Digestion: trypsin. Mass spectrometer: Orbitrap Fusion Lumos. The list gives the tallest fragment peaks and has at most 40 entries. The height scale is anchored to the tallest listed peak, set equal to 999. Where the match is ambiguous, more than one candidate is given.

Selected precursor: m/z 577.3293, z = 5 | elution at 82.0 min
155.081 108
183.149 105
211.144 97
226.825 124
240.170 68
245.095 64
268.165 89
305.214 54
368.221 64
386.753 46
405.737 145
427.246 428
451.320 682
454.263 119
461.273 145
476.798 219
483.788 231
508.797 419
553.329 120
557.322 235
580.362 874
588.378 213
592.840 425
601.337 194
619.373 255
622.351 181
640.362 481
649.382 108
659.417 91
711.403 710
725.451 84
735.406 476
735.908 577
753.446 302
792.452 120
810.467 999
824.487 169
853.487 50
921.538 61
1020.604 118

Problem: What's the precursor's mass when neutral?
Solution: 2881.610 Da, the result of (m/z minus 1.00728) times 5.

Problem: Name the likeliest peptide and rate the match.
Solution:
1) [TMTpro]-TNVPHIFAIGDIVGQPM[Oxidation]LAHK[TMTpro] (99%)

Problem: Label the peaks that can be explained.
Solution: {"305.214": "whole tag", "386.753": "y4^2+", "427.246": "b5^2+", "451.320": "y1", "476.798": "y6-CH4SO^2+", "483.788": "b6^2+", "508.797": "y6^2+", "557.322": "b7^2+", "588.378": "y2", "592.840": "b8^2+", "601.337": "y8^2+", "619.373": "b3", "649.382": "b9^2+", "659.417": "y3", "735.406": "b11^2+", "735.908": "b11^2+ isotope", "853.487": "b5"}
Apparently also in the isolation window: [TMTpro]-FTSIGPLMEK[TMTpro] (3+), giving b2 553.329, y2 580.362, b3 640.362, y3 711.403, b4 753.446, b5 810.467, y4 824.487, y5 921.538, b7 1020.604